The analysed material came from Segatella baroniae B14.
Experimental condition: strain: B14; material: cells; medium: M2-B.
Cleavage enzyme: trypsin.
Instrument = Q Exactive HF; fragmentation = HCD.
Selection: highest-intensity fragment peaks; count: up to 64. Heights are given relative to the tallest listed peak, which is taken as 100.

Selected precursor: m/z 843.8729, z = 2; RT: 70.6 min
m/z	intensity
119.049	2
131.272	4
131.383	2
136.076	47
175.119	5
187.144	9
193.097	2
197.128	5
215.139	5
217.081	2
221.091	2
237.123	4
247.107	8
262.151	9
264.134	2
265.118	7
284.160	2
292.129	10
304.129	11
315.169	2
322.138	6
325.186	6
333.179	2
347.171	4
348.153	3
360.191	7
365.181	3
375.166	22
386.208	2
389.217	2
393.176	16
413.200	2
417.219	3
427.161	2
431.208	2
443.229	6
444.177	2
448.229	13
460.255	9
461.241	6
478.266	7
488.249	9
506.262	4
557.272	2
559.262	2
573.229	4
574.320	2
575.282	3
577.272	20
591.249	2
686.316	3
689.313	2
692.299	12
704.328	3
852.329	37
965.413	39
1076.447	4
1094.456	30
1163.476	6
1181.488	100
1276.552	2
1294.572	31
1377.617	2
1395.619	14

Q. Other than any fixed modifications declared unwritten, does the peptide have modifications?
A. Yes. Mods: carbamidomethylation on C9.

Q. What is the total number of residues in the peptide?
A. It has 14 residues.

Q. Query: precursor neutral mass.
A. The neutral mass is 1685.731 Da, from (m/z − 1.00728) × 2.

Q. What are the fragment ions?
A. immonium Y 136.076 | y1 175.119 | TL-CO internal 187.144 | GY-CO internal 193.097 | TL-H2O internal 197.128 | TL internal 215.139 | SE internal 217.081 | GY internal 221.091 | YT-CO internal 237.123 | YT-H2O internal 247.107 | y2 262.151 | a3 264.134 | YT internal 265.118 | b3 292.129 | GYT-H2O internal 304.129 | GYT internal 322.138 | a4 365.181 | b4-H2O 375.166 | b4 393.176 | y3-NH3 431.208 | y3 448.229 | a5 478.266 | b5-H2O 488.249 | b5 506.262 | y4-H2O 559.262 | b6-H2O 575.282 | y4 577.272 | y9 2+ 591.249 | y11-H2O 2+ 689.313 | y5 692.299 | b7-H2O 704.328 | y6 852.329 | y7 965.413 | y8-H2O 1076.447 | y8 1094.456 | y9-H2O 1163.476 | y9 1181.488 | y10-H2O 1276.552 | y10 1294.572 | y11-H2O 1377.617 | y11 1395.619

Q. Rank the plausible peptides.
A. AGYTLSELC(cam)DEWSR, high

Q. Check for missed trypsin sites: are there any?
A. Missed sites: 0.